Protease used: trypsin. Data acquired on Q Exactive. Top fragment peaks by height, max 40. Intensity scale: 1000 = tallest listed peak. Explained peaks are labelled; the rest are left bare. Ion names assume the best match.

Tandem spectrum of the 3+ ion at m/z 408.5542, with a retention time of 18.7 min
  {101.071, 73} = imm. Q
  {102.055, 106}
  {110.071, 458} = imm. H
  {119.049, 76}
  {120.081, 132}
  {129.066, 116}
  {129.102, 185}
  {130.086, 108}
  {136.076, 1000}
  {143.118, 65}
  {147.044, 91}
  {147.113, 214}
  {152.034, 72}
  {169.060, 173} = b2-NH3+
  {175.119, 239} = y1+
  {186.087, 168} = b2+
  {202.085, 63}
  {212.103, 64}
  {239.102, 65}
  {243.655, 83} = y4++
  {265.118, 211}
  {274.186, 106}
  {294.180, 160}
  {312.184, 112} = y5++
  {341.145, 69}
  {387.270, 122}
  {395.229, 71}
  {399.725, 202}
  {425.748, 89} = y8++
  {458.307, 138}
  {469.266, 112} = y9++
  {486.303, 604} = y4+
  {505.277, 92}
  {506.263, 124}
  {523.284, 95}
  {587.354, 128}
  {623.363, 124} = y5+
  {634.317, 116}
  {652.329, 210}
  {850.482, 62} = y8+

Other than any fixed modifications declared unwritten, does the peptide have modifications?
Nope.

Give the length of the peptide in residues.
12 residues in total.

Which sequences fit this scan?
GQTSGGLHPITR - 99%